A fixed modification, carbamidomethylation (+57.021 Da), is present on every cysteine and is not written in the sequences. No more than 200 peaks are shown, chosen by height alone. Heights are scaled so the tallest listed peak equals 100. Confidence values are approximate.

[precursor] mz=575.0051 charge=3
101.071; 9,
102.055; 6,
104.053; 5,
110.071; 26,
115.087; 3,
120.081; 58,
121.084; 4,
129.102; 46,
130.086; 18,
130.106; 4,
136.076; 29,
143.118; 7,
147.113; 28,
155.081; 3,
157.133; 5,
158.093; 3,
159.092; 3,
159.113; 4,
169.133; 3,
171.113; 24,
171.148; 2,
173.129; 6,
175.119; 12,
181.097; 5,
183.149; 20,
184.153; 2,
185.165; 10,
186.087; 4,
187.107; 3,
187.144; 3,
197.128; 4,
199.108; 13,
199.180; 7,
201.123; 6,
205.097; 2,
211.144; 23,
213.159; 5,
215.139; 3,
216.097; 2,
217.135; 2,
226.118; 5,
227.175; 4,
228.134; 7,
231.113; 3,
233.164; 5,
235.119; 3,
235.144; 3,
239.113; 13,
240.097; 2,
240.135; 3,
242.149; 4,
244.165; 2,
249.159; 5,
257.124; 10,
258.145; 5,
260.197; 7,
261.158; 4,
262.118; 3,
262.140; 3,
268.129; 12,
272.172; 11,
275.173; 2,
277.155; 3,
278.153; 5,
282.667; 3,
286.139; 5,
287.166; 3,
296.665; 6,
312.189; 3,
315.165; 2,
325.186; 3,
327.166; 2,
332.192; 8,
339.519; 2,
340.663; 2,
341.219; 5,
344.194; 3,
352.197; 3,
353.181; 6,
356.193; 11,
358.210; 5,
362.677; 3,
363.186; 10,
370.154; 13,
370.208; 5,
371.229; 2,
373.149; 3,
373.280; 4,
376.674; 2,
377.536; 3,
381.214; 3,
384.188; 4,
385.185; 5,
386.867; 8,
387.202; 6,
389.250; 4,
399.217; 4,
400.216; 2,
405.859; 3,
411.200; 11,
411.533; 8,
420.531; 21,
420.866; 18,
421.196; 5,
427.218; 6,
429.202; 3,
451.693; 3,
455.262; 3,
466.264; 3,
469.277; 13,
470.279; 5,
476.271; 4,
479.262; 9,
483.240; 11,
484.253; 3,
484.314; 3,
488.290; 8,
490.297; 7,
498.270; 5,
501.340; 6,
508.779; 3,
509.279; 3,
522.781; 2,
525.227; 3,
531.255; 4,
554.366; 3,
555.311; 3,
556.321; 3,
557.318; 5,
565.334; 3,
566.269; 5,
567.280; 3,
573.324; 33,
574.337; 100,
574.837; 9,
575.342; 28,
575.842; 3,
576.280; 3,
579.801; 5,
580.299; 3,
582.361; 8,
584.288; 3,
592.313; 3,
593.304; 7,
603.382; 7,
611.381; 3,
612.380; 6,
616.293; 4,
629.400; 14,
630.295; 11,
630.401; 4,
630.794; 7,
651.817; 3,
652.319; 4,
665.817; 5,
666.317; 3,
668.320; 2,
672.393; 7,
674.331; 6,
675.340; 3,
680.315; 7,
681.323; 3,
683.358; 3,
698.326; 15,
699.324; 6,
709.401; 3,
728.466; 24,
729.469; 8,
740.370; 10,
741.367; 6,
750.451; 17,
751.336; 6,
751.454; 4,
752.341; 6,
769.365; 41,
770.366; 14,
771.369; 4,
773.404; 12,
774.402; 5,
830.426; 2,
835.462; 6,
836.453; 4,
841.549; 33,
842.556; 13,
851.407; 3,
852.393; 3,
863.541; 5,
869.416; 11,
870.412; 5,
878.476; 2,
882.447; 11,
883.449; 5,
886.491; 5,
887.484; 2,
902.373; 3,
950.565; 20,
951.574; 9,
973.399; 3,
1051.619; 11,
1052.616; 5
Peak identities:
147.113 y1 +K
260.197 y2 +I
373.280 y3 +I
187.144 y3++
501.340 y4 +Q
629.400 y5 +Q
728.466 y6 +V
841.549 y7 +L
239.113 b2 +TH
370.154 b3 +M
483.240 b4 +L
584.288 b5 +T
698.326 b6 +N
769.365 b7 +A
385.185 b7++
882.447 b8 +I
498.270 b9++ +L
129.102 y1-H2O
130.086 y1-NH3
484.314 y4-NH3
566.269 b5-H2O
680.315 b6-H2O
340.663 b6-H2O++
752.341 b7-NH3
376.674 b7-NH3++
741.367 a7
341.219 internal LVQ
356.193 internal VQQ
370.208 internal QQI
400.216 internal LTNA
469.277 internal LVQQ
101.071 immonium Q
104.053 immonium M
110.071 immonium H
130.106 y1-H2O iso1
470.279 internal LVQQ iso1
630.401 y5 iso1
681.323 b6-H2O iso1
699.324 b6 iso1
729.469 y6 iso1
770.366 b7 iso1
771.369 b7 iso2
842.556 y7 iso1
883.449 b8 iso1
Best candidate: THMLTNAILVQQIIK
How sure: 0.99
Other candidates: none in contention
Modifications: none
Molecular formula: C77H135N21O21S
Monoisotopic mass: 1721.9862 Da
Share of listed intensity explained: 31%
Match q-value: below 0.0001
Organism: Homo sapiens
Measured neutral mass: 1721.993 Da

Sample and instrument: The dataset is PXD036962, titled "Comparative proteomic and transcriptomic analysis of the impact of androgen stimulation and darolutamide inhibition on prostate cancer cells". Organism(s): Homo sapiens. Sample details: strain: VCaP; material: prostate cancer cell line. Digestion of the proteins employed trypsin. Tandem mass spectra were obtained on Q Exactive Plus by means of HCD fragmentation.